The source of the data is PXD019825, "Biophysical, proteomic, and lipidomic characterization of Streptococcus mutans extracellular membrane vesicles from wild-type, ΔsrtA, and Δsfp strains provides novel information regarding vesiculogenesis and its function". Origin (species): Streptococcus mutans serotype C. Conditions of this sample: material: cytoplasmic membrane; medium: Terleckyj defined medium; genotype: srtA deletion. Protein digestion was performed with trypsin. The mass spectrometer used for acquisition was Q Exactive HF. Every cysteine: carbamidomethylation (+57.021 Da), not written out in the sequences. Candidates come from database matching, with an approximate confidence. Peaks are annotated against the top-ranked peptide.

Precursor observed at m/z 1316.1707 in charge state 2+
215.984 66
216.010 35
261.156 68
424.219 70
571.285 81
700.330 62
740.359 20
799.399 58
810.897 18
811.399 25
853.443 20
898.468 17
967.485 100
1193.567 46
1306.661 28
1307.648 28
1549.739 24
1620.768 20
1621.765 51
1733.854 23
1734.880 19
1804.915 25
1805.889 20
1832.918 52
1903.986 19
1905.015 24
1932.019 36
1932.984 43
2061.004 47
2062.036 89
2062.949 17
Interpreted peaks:
| m/z | ion |
|---|---|
| 261.16 | y2 +NK |
| 424.22 | y3 +Y |
| 571.29 | y4 +F |
| 700.33 | y5 +E |
| 799.40 | y6 +V |
| 898.47 | y7 +V |
| 740.36 | b6 |
| 853.44 | b7 +I |
| 967.49 | b8 +N |
| 1193.57 | b10 +PE |
| 1306.66 | b11 +I |
| 1549.74 | b13 +NE |
| 1620.77 | b14 +A |
| 810.90 | b14^2 |
| 1733.85 | b15 +L |
| 1832.92 | b16 +V |
| 1932.02 | b17 +V |
| 1307.65 | prec-NH3^2 |
| 811.40 | b14^2 iso1 |
Candidate: LPERDEINPEINEALVVEFYNK (confidence 99%)
PTMs: none
Chemical formula: C118H183N29O39
Calculated mass: 2630.3228 Da
Precursor mass error: +1.5 ppm
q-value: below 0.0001
Source protein: Small ribosomal subunit protein uS4 (rpsD, P59133)
Protein positions: 180-201
Species: Streptococcus mutans
Order taken from the database: L1-E6, P9-E10, N12-E13, N21-K22